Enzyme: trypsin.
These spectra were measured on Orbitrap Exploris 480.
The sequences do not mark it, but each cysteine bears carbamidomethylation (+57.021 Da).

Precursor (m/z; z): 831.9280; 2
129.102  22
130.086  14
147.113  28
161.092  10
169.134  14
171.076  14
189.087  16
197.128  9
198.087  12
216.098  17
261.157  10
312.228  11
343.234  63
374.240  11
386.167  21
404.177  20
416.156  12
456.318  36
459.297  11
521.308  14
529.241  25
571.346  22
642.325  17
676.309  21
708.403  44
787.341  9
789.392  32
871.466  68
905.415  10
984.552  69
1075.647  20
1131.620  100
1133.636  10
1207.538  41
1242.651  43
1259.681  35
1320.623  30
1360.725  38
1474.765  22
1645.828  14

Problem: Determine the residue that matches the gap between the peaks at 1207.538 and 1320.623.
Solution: The match is leucine or isoleucine (L/I): gap 113.085, residue mass 113.084.

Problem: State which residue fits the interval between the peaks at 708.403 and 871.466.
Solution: A gap of 163.063 fits tyrosine (Y), residue mass 163.063.

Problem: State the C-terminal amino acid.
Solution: Lysine (K).

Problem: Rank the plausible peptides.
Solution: STNTQFLYHDLPVK
Probability: 0.99

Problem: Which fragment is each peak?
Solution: y1-H2O 129.102; y1-NH3 130.086; y1 147.113; a2 161.092; PV-CO internal 169.134; b2-H2O 171.076; b2 189.087; PV internal 197.128; TN-H2O internal 198.087; TN internal 216.098; y3 343.234; b4-H2O 386.167; b4 404.177; YHD internal 416.156; y4 456.318; LYHD internal 529.241; y5 571.346; y6 708.403; y7 871.466; y8 984.552; y9 1131.620; b10 1207.538; y10-NH3 1242.651; y10 1259.681; b11 1320.623; y11 1360.725; y12 1474.765

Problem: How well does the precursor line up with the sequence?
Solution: +0.1 ppm, based on a calculated m/z of 831.9279.

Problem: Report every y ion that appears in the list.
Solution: y1, y3, y4, y5, y6, y7, y8, y9, y10, y11 and y12.